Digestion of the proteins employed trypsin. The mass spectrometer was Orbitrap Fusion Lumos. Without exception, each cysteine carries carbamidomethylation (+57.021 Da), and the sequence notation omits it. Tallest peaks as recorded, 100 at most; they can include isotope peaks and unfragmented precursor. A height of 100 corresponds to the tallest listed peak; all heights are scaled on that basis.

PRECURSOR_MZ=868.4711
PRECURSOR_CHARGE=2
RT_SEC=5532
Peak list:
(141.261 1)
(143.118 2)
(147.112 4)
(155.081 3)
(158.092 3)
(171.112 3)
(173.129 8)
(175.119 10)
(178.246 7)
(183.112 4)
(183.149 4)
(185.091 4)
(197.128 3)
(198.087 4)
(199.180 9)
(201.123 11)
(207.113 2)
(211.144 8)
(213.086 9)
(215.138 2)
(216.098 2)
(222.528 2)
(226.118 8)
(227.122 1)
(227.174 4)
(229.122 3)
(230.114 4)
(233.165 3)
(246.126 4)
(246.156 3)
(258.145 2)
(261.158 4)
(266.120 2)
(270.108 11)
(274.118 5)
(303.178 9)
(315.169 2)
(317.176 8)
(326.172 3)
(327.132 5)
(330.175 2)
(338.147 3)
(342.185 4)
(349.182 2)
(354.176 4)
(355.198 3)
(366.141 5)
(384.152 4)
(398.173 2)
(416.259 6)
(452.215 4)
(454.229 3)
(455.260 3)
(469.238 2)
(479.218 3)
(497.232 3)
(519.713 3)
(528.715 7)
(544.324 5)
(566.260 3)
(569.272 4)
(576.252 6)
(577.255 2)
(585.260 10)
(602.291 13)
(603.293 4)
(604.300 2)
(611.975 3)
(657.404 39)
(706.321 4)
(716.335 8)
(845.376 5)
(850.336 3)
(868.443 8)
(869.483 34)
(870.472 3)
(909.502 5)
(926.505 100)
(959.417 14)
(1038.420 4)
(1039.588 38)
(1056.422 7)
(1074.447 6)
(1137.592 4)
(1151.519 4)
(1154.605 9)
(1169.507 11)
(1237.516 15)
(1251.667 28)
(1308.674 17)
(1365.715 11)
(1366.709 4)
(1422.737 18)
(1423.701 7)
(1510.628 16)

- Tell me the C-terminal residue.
  Arginine (R).

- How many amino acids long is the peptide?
  Residues: 18.

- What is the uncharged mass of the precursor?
  1734.928 Da. Working: subtract the proton mass 1.00728 from the m/z, then multiply by 2.

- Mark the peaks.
  143.12: LG-28 internal; 155.08: GP internal; 158.09: y1-17; 171.11: LG internal; 173.13: a2; 175.12: y1; 183.11: b2-18; 185.09: PD-28 internal; 201.12: b2; 213.09: PD internal; 246.16: y2; 258.15: SLG internal; 270.11: GPD internal; 303.18: y3; 315.17: SLGG internal; 326.17: PDL internal; 327.13: GGPD internal; 416.26: y4; 454.23: PDLQ internal; 544.32: y5; 657.40: y6; 926.51: y9; 1039.59: y10; 1137.59: y11-17; 1154.61: y11; 1251.67: y12; 1365.72: y14; 1366.71: y14 iso1; 1422.74: y15

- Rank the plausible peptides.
  ISLGGGPDLGPDLQLGAR
Confidence: 99%

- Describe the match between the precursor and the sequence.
  The expected m/z is 868.4705, making the error +0.7 ppm.